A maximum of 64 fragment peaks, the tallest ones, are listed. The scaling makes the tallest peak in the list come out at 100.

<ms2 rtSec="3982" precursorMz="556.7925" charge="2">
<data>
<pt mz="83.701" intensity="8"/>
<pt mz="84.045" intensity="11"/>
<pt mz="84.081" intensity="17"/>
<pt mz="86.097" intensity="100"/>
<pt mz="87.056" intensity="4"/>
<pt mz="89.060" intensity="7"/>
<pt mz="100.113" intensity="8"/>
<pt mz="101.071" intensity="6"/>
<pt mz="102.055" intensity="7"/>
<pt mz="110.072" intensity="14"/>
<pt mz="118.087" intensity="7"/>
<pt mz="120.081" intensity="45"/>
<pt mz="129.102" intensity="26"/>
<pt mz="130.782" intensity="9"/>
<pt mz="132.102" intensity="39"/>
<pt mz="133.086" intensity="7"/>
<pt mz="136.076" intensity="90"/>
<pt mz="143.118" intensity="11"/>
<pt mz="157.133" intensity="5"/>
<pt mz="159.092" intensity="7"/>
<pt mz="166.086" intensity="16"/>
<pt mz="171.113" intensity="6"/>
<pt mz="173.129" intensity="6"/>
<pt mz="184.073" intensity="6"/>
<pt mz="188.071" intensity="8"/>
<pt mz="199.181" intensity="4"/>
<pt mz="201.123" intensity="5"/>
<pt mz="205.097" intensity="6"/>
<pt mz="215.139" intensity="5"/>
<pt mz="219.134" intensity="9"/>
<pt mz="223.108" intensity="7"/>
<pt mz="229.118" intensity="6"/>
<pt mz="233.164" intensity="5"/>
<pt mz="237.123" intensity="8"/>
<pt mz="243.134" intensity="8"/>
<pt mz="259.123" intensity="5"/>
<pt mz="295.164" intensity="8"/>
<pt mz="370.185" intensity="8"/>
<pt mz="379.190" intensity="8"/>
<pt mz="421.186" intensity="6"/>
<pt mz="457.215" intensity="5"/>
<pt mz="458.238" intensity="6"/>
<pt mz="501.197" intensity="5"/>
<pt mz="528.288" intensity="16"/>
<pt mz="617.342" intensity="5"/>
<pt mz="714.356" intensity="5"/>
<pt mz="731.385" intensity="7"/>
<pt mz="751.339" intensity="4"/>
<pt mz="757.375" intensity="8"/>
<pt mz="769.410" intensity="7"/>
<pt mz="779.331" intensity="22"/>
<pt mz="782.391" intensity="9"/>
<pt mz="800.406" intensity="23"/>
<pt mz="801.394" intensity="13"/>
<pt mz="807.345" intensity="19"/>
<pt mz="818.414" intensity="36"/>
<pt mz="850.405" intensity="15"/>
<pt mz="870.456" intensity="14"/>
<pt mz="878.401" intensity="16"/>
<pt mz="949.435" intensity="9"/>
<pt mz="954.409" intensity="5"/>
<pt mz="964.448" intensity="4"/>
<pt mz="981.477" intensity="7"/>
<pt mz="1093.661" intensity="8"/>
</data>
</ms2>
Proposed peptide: KLNNFNSYL
Chance of being right: 95%
Alternative assignments: none in contention
Modified residues: none; Theoretical neutral mass: 1111.5662 Da; Precursor mass error: +3.8 ppm; Backbone bonds with an ion: 4 of 8; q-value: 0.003; Protein match: Rap guanine nucleotide exchange factor 1 (RAPGEF1, Q13905); Position in protein: 922-930; Organism: Homo sapiens; Measured neutral mass: 1111.570 Da; Residues whose order the peaks leave open: K1-F5
Ion assignments: 132.102 -> y1+, 295.164 -> y2+, 617.342 -> b5+, 731.385 -> b6+, 818.414 -> b7+, 981.477 -> b8+, 714.356 -> b6-NH3+, 800.406 -> b7-H2O+, 801.394 -> b7-NH3+, 964.448 -> b8-NH3+, 84.081 -> K-NH3 immonium, 86.097 -> L/I immonium, 87.056 -> N immonium, 120.081 -> F immonium, 136.076 -> Y immonium

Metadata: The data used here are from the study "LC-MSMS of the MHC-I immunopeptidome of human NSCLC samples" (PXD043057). The biological material was derived from Homo sapiens. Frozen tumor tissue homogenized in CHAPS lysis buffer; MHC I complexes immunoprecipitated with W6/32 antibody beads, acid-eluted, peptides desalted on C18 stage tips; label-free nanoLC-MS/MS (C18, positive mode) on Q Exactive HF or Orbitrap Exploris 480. Sample details: material: lung tumor tissue; clinical group: non-small cell lung carcinoma; extract: MHC class I immunoprecipitation (W6/32), eluted peptides. The workflow contained no protease digestion step.